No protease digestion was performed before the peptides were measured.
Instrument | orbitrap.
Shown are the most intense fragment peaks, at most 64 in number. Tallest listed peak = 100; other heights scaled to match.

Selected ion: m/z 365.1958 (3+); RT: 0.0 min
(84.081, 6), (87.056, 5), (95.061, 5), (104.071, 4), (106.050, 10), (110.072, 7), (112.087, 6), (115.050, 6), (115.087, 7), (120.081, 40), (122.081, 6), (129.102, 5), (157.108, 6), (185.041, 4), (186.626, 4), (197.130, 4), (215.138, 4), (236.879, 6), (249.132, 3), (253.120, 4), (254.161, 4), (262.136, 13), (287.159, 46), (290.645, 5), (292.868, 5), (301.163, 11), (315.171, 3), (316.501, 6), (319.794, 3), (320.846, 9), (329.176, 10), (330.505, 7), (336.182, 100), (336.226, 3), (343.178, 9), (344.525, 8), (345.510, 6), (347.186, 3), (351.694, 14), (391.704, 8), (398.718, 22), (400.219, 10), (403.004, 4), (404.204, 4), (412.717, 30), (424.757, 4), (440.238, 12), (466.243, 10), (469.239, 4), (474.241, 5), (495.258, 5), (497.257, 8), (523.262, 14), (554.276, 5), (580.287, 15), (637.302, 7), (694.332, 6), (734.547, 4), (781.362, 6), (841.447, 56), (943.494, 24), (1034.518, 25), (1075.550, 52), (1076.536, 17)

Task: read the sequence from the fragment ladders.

Precursor m/z = 365.1958, charge = 3+, neutral mass = 1092.566 Da.

y series read C-terminus first; origin at water plus a proton (19.018):
y1 106.050: +87.032 = S
y2 253.120: +147.070 = F
y4 466.243: +213.123 = a gap consistent with G + R, or N + V
y5 523.262: +57.019 = G
y6 580.287: +57.025 = G
y7 637.302: +57.015 = G
y8 694.332: +57.030 = G
y9 781.362: +87.030 = S
From the last y ion to the whole peptide (MH+): 312.21 = perhaps R + R

These singly charged ions give only part of the sequence: {312.21}SGGGG{213.123}FS.

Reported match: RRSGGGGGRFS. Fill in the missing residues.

The gap of 312.21 is RR, calculated 312.202.
The gap of 213.123 is GR, calculated 213.123.
Its calculated mass is 1092.554 Da, and the precursor gives 1092.566.

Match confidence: probable
Fragment matches: 106.050: y1 | 112.087: imm(R-NH3) | 120.081: imm(F) | 157.108: b2++ | 249.132: b5-NH3++ | 253.120: y2 | 262.136: y5++ | 290.645: y6++ | 301.163: RSG internal | 343.178: b8++ | 412.717: b9-NH3++ | 440.238: b4-NH3 | 466.243: y4 | 469.239: y10++ | 497.257: b5-NH3 | 523.262: y5 | 554.276: b6-NH3 | 580.287: y6 | 637.302: y7 | 694.332: y8 | 781.362: y9 | 841.447: b9